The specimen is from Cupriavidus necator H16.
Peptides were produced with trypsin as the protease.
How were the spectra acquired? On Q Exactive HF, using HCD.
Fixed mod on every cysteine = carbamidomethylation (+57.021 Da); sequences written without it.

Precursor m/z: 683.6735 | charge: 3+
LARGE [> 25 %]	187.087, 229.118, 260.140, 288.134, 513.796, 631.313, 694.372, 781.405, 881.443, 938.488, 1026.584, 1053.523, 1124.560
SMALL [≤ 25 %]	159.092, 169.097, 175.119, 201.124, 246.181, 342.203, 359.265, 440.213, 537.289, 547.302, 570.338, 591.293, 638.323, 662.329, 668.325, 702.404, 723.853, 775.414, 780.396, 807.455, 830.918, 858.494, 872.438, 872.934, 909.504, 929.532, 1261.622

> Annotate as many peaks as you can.
Imm-W	159.092
y1+	175.119
a2+	260.140
b2+	288.134
y4+	547.302
y10++	631.313
y5+	694.372
y12++	723.853
y13++	780.396
y6+	807.455
y14++	830.918
y15-H2O++	872.438
y15-NH3++	872.934
y15++	881.443
y7+	938.488
y8+	1053.523
y9+	1124.560
y10+	1261.622

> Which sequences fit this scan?
TWTTLGQHADMIFCLVR, probability 99%
Probable co-eluting peptide: LDLPAGVDVEIKV, charge 2, m/z 684.39; its peaks: b2+ 229.118, y2+ 246.181, b3+ 342.203, y3+ 359.265, y6+ 702.404, b8+ 781.405, y8+ 858.494, y9+ 929.532, y10+ 1026.584